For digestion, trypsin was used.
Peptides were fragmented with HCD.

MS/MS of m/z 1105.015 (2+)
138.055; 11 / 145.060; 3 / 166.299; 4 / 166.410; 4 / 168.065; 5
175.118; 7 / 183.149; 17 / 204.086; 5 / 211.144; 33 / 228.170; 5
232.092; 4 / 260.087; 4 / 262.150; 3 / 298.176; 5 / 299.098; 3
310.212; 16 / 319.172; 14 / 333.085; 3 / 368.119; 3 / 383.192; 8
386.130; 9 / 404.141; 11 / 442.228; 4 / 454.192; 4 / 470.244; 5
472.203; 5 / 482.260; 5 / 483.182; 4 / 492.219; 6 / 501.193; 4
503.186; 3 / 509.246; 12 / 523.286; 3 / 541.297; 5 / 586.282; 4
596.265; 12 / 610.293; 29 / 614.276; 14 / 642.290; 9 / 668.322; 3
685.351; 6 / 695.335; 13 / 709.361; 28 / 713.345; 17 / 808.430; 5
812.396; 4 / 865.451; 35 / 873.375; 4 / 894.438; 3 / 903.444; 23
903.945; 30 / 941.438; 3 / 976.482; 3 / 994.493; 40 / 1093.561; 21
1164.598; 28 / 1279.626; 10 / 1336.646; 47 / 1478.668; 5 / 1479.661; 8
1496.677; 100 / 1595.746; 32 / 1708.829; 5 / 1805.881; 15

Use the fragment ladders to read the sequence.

Precursor m/z = 1105.015, charge = 2+, neutral mass = 2208.015 Da.

y ladder (C-terminus first), start = water + proton (19.018):
y1 175.118: +156.100 = R
y2 262.150: +87.032 = S
y3 319.172: +57.022 = G
y4 509.246: +190.074 = W(+3.99)
y5 610.293: +101.047 = T
y6 709.361: +99.068 = V
y7 808.430: +99.069 = V
y8 865.451: +57.021 = G
y9 994.493: +129.042 = E
y10 1093.561: +99.068 = V
y11 1164.598: +71.037 = A
y12 1279.626: +115.028 = D
y13 1336.646: +57.020 = G
y14 1496.677: +160.031 = C(+57.02)
y15 1595.746: +99.069 = V
y16 1708.829: +113.083 = L/I
y17 1805.881: +97.052 = P
From the last y ion to the whole peptide (MH+): 403.14 = a stretch of undetermined residues

b-ion series, N-terminus onward, starting at 1.007 (a proton):
b? 260.087: +259.080 = maybe C(+57.02) + V, or M + Q; order not shown
b? 404.141: +144.054 = maybe G + S; order not shown
b? 501.193: +97.052 = P
b? 614.276: +113.083 = L/I
b? 713.345: +99.069 = V
b? 873.375: +160.030 = C(+57.02)

Together the steps give <259.080><144.054>PLVC[Carbamidomethyl]GDAVEGVVTW[Trp->Kynurenin]GSR, with each open stretch written as its mass. L is written for L/I.

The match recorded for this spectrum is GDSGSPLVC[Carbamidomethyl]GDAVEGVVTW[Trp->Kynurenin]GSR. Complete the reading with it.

GDS weighs 259.080, for the gap of 259.080.
GS weighs 144.053, for the gap of 144.054.
The whole peptide comes to 2208.012 Da, against 2208.015 measured.

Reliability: probable, 90%
Assigned peaks: [(175.118, "y1"), (262.150, "y2"), (319.172, "y3"), (509.246, "y4"), (610.293, "y5"), (709.361, "y6"), (808.430, "y7"), (865.451, "y8"), (994.493, "y9"), (1093.561, "y10"), (1164.598, "y11"), (1279.626, "y12"), (1336.646, "y13"), (1496.677, "y14"), (1595.746, "y15"), (1708.829, "y16"), (1805.881, "y17"), (903.444, "y17^2"), (260.087, "b3"), (404.141, "b5"), (501.193, "b6"), (614.276, "b7"), (713.345, "b8"), (873.375, "b9"), (492.219, "y4-17"), (976.482, "y9-18"), (1478.668, "y14-18"), (1479.661, "y14-17"), (894.438, "y17-18^2"), (299.098, "b4-18"), (386.130, "b5-18"), (483.182, "b6-18"), (596.265, "b7-18"), (695.335, "b8-18"), (145.060, "a2"), (232.092, "a3"), (586.282, "a7"), (685.351, "a8"), (183.149, "internal PL-28"), (211.144, "internal PL"), (298.176, "internal SPL"), (310.212, "internal PLV"), (333.085, "internal C[Carbamidomethyl]GD"), (470.244, "internal PLVC[Carbamidomethyl]"), (642.290, "internal PLVC[Carbamidomethyl]GD"), (903.945, "y17^2 iso1")]